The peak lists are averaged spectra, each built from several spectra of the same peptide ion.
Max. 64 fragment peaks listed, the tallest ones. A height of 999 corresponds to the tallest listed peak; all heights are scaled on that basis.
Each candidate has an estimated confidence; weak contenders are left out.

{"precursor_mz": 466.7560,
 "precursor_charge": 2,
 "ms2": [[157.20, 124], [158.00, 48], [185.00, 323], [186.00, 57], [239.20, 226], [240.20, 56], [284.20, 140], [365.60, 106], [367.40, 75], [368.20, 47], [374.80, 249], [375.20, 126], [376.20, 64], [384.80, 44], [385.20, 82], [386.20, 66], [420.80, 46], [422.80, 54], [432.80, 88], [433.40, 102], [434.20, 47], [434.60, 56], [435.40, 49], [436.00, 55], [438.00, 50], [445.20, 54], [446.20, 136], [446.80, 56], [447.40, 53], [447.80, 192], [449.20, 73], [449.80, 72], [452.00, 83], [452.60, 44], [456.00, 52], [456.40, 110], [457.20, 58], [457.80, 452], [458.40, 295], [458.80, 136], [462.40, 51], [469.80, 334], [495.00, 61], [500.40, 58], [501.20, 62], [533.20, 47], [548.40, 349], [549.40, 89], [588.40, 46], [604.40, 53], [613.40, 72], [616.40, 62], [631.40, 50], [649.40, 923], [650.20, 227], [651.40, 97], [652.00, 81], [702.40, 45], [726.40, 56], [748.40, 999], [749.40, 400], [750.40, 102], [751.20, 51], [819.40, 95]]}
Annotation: y4 = 433.40; y5 +D = 548.40; y6 +T = 649.40; y7 +V = 748.40; y7^2+ = 374.80; y8 +A = 819.40; b2 +LA = 185.00; b3 +V = 284.20; b4 +T = 385.20; b5 +D = 500.40; y6-H2O = 631.40; a2 = 157.20; parent-H2O^2+ = 457.80; y5 13C = 549.40; y7 13C = 749.40
Putative peptide: LAVTDTNAK
Estimated confidence: very strong, 99%
Chemical formula: C39H69N11O15 | Calculated monoisotopic mass: 931.4975 Da | Cleavages seen: 5 of 8 | Stretches of unproven order: T6-K9

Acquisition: The specimen is from Danio rerio. Fragmentation was carried out by CID. Expect fragment mass errors of up to 0.5 m/z.